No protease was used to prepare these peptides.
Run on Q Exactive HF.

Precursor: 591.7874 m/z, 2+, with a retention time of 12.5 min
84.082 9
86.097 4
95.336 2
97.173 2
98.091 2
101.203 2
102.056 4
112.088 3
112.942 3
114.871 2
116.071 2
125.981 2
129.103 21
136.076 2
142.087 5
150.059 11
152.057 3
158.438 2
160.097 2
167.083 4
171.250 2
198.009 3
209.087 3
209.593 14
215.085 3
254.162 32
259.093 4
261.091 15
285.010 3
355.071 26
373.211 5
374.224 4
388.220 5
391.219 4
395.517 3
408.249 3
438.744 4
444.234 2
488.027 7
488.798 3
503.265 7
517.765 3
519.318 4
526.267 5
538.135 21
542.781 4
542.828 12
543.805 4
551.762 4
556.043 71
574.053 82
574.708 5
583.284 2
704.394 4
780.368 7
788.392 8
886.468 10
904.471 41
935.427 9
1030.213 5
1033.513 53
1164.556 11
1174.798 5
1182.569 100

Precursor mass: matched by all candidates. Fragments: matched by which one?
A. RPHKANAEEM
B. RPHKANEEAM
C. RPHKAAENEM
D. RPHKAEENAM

Option A: RPHKANAEEM.

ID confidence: near certain
Annotated peaks: 1182.569 (parent+) | 1033.513 (b9+) | 904.471 (b8+) | 254.162 (b2+) | 261.091 (y2-H2O+) | 150.059 (y1+) | 886.468 (b8-H2O+) | 84.082 (K-NH3 immonium) | 388.220 (b7++) | 373.211 (b3-H2O+) | 519.318 (b4+) | 102.056 (E immonium) | 704.394 (b6+) | 391.219 (b3+) | 112.088 (R-NH3 immonium) | 444.234 (b8-NH3++) | 583.284 (parent-NH3++)